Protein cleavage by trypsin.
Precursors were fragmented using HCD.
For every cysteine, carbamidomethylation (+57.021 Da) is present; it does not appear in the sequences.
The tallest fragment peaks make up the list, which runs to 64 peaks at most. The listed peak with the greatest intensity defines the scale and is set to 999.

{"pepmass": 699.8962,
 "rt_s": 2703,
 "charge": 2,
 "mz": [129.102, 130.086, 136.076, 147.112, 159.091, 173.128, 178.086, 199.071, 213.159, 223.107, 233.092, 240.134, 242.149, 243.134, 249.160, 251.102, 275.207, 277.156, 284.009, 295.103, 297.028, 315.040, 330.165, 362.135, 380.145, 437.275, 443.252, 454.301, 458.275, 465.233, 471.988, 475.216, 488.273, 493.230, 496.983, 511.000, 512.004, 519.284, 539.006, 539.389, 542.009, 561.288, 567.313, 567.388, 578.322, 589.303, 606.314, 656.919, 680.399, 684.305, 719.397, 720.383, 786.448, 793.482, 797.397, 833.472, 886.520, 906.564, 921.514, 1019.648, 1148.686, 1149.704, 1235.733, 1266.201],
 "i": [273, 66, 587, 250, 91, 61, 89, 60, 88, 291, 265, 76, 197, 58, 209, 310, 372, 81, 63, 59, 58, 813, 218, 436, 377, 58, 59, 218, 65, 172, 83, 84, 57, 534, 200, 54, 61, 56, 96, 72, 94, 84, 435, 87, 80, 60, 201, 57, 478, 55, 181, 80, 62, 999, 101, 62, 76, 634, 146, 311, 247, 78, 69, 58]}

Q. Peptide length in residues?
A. 11 residues in total.

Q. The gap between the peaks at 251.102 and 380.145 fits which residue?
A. Taking the difference yields 129.043, in agreement with glutamate (E), residue mass 129.043.

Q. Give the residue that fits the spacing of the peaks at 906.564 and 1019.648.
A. The spacing of 113.084 matches leucine or isoleucine (L/I), whose residue mass is 113.084.

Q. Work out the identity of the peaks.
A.
* 129.102 = y1-H2O
* 130.086 = y1-NH3
* 136.076 = Imm-Y
* 147.112 = y1
* 223.107 = a2
* 233.092 = b2-H2O
* 243.134 = int. EL
* 249.160 = int. LY-CO
* 251.102 = b2
* 275.207 = y2
* 277.156 = int. LY
* 330.165 = int. SEL
* 362.135 = b3-H2O
* 380.145 = b3
* 443.252 = int. SELI
* 465.233 = a4
* 475.216 = b4-H2O
* 493.230 = b4
* 519.284 = int. ILYE
* 567.313 = y4
* 606.314 = b5
* 680.399 = y5
* 719.397 = b6
* 793.482 = y6
* 906.564 = y7
* 1019.648 = y8
* 1148.686 = y9
* 1235.733 = y10

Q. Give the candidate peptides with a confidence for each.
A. YSELIILYEKK
Reliability: very high

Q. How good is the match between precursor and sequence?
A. Expected m/z 699.8976; deviation -2.0 ppm.

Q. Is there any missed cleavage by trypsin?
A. Cleavage was missed after K10, for a total of 1.